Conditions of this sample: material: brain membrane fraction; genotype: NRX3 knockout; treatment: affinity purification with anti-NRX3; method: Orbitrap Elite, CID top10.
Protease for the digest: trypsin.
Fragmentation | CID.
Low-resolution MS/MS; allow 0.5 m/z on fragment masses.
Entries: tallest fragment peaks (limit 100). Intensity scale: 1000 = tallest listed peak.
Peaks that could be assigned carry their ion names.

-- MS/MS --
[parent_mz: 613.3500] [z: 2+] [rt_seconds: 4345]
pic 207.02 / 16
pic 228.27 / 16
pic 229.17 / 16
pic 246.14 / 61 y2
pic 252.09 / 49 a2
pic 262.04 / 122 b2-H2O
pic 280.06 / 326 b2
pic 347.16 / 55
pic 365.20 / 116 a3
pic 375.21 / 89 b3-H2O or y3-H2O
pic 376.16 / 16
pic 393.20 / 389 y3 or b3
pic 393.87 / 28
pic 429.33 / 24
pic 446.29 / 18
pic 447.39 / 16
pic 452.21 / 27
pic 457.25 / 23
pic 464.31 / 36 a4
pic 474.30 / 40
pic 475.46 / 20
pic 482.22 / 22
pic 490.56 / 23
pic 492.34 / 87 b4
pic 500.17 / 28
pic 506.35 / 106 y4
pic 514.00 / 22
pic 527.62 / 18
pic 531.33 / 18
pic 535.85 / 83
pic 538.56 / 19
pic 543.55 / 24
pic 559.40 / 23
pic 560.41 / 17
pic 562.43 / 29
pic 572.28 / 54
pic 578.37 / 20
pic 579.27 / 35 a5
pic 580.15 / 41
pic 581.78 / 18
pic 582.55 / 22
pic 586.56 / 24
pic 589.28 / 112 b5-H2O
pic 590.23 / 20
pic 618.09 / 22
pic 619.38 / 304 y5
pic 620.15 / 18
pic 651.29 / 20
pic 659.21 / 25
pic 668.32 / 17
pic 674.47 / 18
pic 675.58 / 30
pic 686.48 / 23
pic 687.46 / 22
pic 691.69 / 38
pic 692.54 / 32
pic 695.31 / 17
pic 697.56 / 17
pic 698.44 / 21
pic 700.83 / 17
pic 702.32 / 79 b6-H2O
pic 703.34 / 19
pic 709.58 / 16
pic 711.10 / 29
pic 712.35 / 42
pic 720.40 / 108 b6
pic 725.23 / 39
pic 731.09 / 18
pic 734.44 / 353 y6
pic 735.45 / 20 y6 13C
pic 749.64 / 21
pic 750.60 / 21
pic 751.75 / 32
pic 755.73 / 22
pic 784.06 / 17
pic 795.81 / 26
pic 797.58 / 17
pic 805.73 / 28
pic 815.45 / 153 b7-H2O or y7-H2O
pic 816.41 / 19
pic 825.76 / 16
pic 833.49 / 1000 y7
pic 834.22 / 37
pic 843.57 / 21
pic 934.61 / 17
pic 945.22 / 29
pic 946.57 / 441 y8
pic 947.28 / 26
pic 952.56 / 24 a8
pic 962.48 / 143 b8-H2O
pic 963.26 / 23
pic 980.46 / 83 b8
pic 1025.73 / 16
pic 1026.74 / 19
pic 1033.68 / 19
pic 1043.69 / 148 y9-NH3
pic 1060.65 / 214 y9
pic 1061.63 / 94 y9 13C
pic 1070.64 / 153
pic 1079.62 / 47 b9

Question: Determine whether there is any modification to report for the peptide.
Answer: Yes, it has formylation on the N-terminus.

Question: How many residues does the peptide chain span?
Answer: 10 residues long.

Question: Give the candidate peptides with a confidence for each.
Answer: (+27.99)-HNIVDILFVK
Certainty: fairly confident

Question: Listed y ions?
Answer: y2, y4, y5, y6, y7, y8 and y9.